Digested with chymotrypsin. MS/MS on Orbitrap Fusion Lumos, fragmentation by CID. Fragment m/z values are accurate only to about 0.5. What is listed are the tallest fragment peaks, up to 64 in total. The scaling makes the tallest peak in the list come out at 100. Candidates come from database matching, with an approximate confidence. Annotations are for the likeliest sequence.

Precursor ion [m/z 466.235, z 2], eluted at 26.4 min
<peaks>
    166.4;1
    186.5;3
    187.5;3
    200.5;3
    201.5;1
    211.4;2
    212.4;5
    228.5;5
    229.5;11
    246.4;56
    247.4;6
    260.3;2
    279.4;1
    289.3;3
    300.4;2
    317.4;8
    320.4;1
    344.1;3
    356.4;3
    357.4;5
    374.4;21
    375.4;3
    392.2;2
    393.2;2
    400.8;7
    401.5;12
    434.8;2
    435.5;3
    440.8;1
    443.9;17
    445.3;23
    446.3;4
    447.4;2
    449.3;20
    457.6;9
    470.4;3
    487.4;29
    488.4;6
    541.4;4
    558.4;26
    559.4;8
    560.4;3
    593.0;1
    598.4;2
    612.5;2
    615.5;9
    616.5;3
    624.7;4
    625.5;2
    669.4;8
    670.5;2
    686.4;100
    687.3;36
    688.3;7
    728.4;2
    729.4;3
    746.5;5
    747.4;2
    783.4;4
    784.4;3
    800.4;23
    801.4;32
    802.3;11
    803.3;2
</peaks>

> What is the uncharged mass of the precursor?
Applying (m/z − 1.00728) × 2 yields 930.455 Da.

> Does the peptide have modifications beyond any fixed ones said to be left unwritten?
No, none to report.

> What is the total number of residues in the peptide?
Residues: 8.

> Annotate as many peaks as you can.
y2	246.4
y3	374.4
y4	487.4
y5	615.5
y6	746.5
b4	445.3
b5	558.4
b6	686.4
b7	800.4
y3-H2O	356.4
y3-NH3	357.4
y4-NH3	470.4
y6-NH3	729.4
b5-NH3	541.4
b6-NH3	669.4
b7-NH3	783.4
a3	289.3
precursor-H2O++	457.6
y3 13C	375.4
b4 13C	446.3
y4 13C	488.4
b5 13C	559.4
y5 13C	616.5
b6-NH3 13C	670.5
b6 13C	687.3
y6 13C	747.4

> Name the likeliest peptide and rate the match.
NAMQLQNL - 0.99